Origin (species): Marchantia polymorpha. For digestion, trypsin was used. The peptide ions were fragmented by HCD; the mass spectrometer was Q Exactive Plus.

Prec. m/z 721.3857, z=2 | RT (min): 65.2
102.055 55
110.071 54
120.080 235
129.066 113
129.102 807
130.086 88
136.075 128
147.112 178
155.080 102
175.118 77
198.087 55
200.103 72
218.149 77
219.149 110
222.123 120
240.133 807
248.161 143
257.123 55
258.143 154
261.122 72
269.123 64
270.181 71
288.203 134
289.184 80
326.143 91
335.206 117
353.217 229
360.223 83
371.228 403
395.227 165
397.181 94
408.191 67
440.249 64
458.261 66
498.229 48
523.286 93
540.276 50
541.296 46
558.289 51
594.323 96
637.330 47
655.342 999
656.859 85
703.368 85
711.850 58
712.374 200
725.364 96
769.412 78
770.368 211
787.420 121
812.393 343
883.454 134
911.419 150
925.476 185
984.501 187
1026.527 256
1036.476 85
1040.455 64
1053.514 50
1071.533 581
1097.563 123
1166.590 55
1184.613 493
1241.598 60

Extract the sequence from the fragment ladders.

Charge 2+ and m/z 721.3857 put the neutral mass of the precursor at 1440.757 Da.

y series, C-terminal end first, starting from the mass of water plus a proton (19.018):
y1 147.112: +128.094 = K
y2 248.161: +101.049 = T
y3 395.227: +147.066 = F
y4 558.289: +163.062 = Y
y5 655.342: +97.053 = P
y6 770.368: +115.026 = D
y7 883.454: +113.086 = L/I
y8 984.501: +101.047 = T
y9 1071.533: +87.032 = S
y10 1184.613: +113.080 = L/I
Mass difference, last y ion to MH+: 257.15 = maybe E + K, or R + T; order not shown

b ladder (N-terminus first), start = proton (1.007):
b2 258.143: +257.136 = maybe A + W, or E + K, or R + T; order not shown
b3 371.228: +113.085 = L/I
b4 458.261: +87.033 = S
b(n) 787.420: +329.159 = a gap, not read here

Sequence with mass gaps: {257.136}LSTLDPYFTK. L = Leu or Ile.

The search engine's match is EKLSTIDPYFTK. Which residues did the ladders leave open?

257.136 Da is EK, whose residues add up to 257.138.
The whole peptide comes to 1440.750 Da, against 1440.757 measured.

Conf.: confident, 99%
Marked peaks:
y5	655.342
y1-H2O	129.102
b2-H2O	240.133
y9	1071.533
y10	1184.613
b3	371.228
imm. F	120.080
b3-H2O	353.217
y6	770.368
precursor-H2O++	712.374
y8	984.501
y1	147.112
y3	395.227
b2	258.143
y2	248.161
y7	883.454
imm. Y	136.075
b7	787.420
y1-NH3	130.086
y11++	656.859
b7-H2O	769.412
internal-PY	261.122
internal-PYF	408.191
b4	458.261
b4-H2O	440.249
a1	102.055
y4	558.289
y9-H2O	1053.514
y4-H2O	540.276
y5-H2O	637.330
b5-H2O	541.296
Probable co-eluting peptide: AGAGSATLSMAYAAAK/2 at m/z 720.86, with b2 129.066, b3 200.103, y2 218.149, b4 257.123, y3 289.184, y4 360.223, y5 523.286, y6 594.323, y7 725.364, y8 812.393, y9 925.476, y10 1026.527, y11 1097.563